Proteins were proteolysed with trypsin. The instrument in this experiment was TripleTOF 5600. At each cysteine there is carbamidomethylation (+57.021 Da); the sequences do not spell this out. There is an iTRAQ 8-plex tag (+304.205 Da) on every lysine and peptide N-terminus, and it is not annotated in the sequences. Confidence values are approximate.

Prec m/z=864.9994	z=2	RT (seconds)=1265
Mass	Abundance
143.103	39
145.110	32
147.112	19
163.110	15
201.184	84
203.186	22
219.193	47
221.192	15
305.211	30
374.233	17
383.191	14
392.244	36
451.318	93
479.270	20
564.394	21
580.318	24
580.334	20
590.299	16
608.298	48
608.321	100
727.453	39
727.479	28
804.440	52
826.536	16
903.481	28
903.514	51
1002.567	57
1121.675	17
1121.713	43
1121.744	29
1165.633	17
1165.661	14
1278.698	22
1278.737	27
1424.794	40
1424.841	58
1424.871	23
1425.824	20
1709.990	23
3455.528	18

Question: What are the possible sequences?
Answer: SSEPVVVYLK (99%)

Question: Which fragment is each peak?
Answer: 305.211 -> intact tag | 392.244 -> b1 | 451.318 -> y1 | 479.270 -> b2 | 564.394 -> y2 | 580.318 -> a3 | 590.299 -> b3-H2O | 608.321 -> b3 | 727.453 -> y3 | 804.440 -> b5 | 826.536 -> y4 | 903.514 -> b6 | 1002.567 -> b7 | 1121.713 -> y7 | 1165.633 -> b8 | 1278.737 -> b9